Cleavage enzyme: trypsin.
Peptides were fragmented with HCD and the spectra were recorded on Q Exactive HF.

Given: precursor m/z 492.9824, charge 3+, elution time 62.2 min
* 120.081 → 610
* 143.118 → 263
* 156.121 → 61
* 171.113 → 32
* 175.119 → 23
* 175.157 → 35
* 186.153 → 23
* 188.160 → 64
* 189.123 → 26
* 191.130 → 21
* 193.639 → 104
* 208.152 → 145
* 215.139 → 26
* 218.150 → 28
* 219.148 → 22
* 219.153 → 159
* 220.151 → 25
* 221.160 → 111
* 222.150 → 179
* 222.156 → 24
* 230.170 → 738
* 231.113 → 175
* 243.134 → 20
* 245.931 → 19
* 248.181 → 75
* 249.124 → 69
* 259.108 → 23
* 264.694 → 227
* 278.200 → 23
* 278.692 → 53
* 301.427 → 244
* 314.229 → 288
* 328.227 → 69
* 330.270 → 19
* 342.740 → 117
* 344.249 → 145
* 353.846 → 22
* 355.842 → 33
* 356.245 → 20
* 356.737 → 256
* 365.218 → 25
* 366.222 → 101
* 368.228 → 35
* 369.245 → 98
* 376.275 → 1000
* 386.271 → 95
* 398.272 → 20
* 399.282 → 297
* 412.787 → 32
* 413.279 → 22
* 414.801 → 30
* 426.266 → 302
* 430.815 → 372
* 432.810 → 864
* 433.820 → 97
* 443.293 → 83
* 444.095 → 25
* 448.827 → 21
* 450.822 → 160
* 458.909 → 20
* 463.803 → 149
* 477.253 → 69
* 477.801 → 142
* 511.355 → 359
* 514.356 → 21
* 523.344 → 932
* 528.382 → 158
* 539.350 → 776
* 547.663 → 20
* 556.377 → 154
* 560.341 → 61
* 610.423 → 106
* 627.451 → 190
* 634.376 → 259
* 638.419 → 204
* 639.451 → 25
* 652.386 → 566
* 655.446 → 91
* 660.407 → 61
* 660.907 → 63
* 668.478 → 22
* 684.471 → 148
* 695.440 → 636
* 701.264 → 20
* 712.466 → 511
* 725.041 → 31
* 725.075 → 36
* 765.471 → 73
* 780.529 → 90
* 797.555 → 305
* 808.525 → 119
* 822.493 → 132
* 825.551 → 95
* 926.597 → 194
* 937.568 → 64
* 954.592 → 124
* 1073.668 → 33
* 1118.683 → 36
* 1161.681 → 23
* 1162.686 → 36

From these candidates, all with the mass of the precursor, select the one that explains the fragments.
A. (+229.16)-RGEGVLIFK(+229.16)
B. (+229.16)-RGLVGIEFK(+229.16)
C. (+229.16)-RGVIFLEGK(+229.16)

Answer: B, (+229.16)-RGLVGIEFK(+229.16). Looking at matched b and y ions, we get 8 for A, 19 for B and 8 for C.

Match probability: 99%
Interpreted peaks: {"y1": 376.275, "y2": 523.344, "y3": 652.386, "y4": 765.471, "y5": 822.493, "b1": 386.271, "b1 2+": 193.639, "b2": 443.293, "b2 2+": 222.150, "b3": 556.377, "b3 2+": 278.692, "b4": 655.446, "b4 2+": 328.227, "b5": 712.466, "b5 2+": 356.737, "b6": 825.551, "b6 2+": 413.279, "b7": 954.592, "b7 2+": 477.801, "y3-H2O": 634.376, "b2-NH3": 426.266, "b3-NH3": 539.350, "b4-NH3": 638.419, "b5-NH3": 695.440, "b6-NH3": 808.525, "b7-NH3": 937.568, "a3": 528.382, "a4": 627.451, "a5": 684.471, "a6": 797.555, "a7": 926.597, "internal GL-CO": 143.118, "internal GL": 171.113, "internal IE-CO": 215.139, "internal IE": 243.134, "imm. F": 120.081, "intact tag": 230.170}